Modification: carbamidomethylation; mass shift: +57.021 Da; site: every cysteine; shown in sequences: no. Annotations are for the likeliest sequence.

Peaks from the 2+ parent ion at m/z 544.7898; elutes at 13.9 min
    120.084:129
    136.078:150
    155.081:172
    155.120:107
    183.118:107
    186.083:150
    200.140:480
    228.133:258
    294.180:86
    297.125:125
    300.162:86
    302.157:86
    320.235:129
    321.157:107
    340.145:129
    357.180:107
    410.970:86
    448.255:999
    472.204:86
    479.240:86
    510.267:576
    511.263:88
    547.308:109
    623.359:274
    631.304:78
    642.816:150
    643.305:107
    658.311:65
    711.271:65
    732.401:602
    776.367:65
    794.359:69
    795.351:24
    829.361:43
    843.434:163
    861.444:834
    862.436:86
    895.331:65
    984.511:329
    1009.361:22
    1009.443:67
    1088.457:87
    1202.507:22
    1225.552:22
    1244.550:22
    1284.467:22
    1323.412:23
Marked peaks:
| m/z | ion |
|---|---|
| 294.180 | y2+ |
| 448.255 | y4+ |
| 732.401 | y7+ |
| 861.444 | y8+ |
| 228.133 | b2+ |
| 843.434 | y8-H2O+ |
| 200.140 | a2+ |
| 155.081 | int(PG) |
Top candidate: NLEGQVPGFK [90%]
PTMs: none
Formula: C49H77N13O15
Monoisotopic mass: 1087.5662 Da
Mass error: -1.1 ppm
Bonds covered: 4 of 9

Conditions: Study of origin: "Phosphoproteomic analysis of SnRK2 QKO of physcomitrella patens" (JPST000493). Sample details: organism: Physcomitrella patens. For digestion, trypsin was used. The peptides were measured on TripleTOF 5600.